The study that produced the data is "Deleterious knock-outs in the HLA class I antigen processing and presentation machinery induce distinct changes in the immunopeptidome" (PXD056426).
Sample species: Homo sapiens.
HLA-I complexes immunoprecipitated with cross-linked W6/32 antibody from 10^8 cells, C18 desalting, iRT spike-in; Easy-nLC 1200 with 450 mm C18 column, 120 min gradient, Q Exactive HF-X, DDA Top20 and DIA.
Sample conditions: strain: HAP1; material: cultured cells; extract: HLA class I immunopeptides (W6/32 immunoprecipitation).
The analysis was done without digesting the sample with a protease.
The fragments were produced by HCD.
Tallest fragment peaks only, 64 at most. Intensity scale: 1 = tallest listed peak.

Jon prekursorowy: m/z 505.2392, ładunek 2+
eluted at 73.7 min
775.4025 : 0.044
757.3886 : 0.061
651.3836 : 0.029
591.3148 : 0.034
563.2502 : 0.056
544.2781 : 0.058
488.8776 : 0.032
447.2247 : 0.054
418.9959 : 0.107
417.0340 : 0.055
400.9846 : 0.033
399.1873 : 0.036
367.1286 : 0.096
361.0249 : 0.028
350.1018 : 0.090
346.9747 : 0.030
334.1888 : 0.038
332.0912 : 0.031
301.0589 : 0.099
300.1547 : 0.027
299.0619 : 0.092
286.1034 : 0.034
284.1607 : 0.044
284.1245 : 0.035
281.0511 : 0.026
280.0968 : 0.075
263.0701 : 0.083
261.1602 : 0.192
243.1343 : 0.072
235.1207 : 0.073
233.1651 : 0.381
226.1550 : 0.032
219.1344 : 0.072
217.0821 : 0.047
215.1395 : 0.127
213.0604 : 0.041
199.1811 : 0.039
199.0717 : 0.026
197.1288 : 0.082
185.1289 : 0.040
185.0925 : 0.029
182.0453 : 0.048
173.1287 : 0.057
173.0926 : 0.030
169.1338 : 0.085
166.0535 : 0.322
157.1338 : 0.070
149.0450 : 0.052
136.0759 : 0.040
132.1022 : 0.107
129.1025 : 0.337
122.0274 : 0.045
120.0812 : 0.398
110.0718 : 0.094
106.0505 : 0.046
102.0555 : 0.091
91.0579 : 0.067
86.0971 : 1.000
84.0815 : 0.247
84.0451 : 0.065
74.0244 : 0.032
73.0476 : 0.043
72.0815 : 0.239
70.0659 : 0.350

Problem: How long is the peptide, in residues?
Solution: It contains 9 residues.

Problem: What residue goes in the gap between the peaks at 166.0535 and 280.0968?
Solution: They sit 114.0433 apart, and that matches asparagine (N) (residue mass 114.0429).

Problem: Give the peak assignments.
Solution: 166.0535 is y1 +M(+15.99), 280.0968 is y2 +N, 367.1286 is y3 +S, 563.2502 is y5 +PV, 261.1602 is b2 +FL, 447.2247 is b4 +AD, 544.2781 is b5 +P, 102.0555 is y1-CH4SO, 263.0701 is y2-NH3, 350.1018 is y3-NH3, 233.1651 is a2, 157.1338 is internal LA-CO, 169.1338 is internal PV-CO, 185.1289 is internal LA, 197.1288 is internal PV, 284.1245 is internal ADP, 284.1607 is internal PVS, 300.1547 is internal LAD, 399.1873 is internal DPVS, 70.0659 is imm(P), 72.0815 is imm(V), 86.0971 is imm(L/I), 120.0812 is imm(F)

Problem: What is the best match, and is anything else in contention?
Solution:
- FLADPVSNM(+15.99)	99%

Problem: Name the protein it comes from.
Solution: Protein YIF1B (YIF1B, Q5BJH7), residues 72 to 80.

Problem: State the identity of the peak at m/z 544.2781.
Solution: Identity of m/z 544.2781: b5 - the first 5 residues (FLADP), charge 1+.